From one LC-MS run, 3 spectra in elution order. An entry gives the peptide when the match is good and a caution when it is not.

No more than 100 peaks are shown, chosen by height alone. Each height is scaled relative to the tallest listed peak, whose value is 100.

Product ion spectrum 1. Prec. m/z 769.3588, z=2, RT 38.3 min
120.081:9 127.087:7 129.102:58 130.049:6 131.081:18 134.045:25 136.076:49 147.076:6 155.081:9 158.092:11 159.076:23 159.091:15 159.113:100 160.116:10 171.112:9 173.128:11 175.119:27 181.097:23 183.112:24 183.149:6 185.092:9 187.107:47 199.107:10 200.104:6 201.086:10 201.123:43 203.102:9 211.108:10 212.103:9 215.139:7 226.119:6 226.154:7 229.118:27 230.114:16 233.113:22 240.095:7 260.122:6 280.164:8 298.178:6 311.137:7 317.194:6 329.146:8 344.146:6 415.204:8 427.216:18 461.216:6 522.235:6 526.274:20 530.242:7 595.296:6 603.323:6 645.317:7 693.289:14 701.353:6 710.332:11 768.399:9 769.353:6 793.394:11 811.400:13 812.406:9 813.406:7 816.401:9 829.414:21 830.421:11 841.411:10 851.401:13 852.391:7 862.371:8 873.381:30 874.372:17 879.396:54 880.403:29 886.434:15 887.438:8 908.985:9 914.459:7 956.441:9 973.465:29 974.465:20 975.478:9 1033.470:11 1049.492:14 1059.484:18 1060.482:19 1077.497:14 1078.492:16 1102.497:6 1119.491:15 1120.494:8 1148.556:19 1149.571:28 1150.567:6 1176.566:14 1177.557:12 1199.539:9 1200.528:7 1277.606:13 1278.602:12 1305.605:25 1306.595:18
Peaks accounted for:
- 159.11: a2
- 879.40: b8
- 136.08: imm(Y)
- 187.11: b2
- 880.40: b8 isotope
- 1305.61: b12
- 134.05: y1
- 233.11: y2
- 1060.48: b10-NH3
- 427.22: internal PTVE
- 1059.48: b10-H2O
- 1078.49: b10 isotope
- 1077.50: b10
- 1176.57: b11
- 1277.61: a12
- 851.40: a8
- 1278.60: a12 isotope
- 160.12: a2 isotope
- 280.16: internal PTV-H2O
- 862.37: b8-NH3
- 415.20: internal SRGN
- 530.24: b10-H2O++
- 344.15: y3-H2O
- 298.18: internal PTV
- 461.22: y4
Possible identities:
1) SVYDSRGNPTVEVD: 0.80
2) another sequence or form: 0.20

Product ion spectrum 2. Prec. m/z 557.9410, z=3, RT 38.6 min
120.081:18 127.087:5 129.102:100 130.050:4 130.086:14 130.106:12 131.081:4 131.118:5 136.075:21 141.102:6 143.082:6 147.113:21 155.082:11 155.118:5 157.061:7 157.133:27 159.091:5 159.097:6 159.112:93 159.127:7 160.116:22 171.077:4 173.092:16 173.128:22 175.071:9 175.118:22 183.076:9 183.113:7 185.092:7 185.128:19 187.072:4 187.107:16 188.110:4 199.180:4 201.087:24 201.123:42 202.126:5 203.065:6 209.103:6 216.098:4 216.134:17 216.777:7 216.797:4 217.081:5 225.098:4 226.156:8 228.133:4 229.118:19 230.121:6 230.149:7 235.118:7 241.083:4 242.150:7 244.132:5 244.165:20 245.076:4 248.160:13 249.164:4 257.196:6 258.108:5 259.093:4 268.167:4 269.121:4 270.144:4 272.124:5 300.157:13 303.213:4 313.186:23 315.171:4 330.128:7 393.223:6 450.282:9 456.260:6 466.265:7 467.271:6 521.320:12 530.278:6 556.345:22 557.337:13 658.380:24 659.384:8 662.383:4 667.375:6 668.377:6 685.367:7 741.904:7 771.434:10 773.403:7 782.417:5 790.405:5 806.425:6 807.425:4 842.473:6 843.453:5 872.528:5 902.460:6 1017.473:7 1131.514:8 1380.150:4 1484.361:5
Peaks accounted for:
- 129.10: y1-H2O
- 157.13: a2
- 658.38: y5
- 147.11: y1
- 185.13: b2
- 120.08: imm(F)
- 130.09: y1-NH3
- 300.16: b3
- 130.11: y1-H2O isotope
- 521.32: y4
- 450.28: y3
- 659.38: y5 isotope
- 1131.51: y9
- 1017.47: y8
- 773.40: y6
- 902.46: y7
- 303.21: y2
Possible identities:
1) LADLQNDEDHAFRK: 0.99
PTMs: none; Order taken from the database: L1-A2, L4-Q5

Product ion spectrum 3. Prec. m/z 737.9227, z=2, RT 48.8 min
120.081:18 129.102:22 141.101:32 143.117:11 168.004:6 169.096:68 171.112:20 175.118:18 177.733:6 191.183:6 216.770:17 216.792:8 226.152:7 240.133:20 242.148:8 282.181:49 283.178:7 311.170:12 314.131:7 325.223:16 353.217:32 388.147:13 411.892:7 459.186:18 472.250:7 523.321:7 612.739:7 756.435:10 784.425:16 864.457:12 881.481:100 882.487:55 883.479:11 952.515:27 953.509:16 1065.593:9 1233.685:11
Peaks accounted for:
- 881.48: y8
- 882.49: y8 isotope
- 282.18: internal PAL
- 353.22: internal APAL
- 952.52: y9
- 240.13: internal AAP
- 171.11: b2
- 175.12: y1
- 784.43: y7
- 311.17: internal AAPA
- 864.46: y8-NH3
- 1233.69: y12
- 143.12: a2
- 1065.59: y10
- 242.15: b3
- 523.32: b6
Possible identities:
1) VAAPALAPPEVAVNR: 0.99
PTMs: none; Order taken from the database: V1-A2, P4-A5, P9-N14

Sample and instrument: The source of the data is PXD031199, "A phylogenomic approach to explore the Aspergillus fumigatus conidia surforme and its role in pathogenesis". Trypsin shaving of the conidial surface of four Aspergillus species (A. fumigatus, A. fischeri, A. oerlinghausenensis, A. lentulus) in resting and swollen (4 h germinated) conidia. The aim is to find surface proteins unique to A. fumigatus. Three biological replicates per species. Sample conditions: material: conidial surface peptides (trypsin shaving); medium: potato dextrose agar. The digestion used trypsin. Instrument of acquisition: Q Exactive HF.